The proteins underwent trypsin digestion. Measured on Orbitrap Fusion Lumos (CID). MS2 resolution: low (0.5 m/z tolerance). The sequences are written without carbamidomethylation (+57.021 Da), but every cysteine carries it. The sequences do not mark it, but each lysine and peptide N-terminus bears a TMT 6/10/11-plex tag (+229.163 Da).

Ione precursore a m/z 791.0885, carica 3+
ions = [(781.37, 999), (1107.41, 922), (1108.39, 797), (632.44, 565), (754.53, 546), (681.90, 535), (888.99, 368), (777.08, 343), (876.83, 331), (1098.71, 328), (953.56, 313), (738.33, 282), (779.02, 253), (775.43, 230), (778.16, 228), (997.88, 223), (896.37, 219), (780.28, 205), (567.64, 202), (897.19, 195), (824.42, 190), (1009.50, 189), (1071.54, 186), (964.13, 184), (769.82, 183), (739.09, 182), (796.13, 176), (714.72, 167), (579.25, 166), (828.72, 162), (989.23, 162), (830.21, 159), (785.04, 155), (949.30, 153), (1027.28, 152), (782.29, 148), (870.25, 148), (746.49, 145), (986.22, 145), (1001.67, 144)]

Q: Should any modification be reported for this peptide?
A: No reportable modification.

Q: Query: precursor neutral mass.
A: Multiplying (m/z − 1.00728) by 3 gives a neutral mass of 2370.244 Da.

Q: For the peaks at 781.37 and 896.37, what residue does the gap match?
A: The gap equals 115.00 and corresponds to aspartate (D), which has a residue mass of 115.03.

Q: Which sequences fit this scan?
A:
1) GYEVVKEVLDGEEFSGR	0.99

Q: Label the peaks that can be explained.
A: 781.37 (y7), 632.44 (b7++), 681.90 (b8++), 888.99 (b12++), 953.56 (b13++), 896.37 (y8), 824.42 (b11++), 1009.50 (y9), 796.13 (b10++), 579.25 (b3), 785.04 (precursor-H2O+++), 1027.28 (b14++), 782.29 (y7 isotope)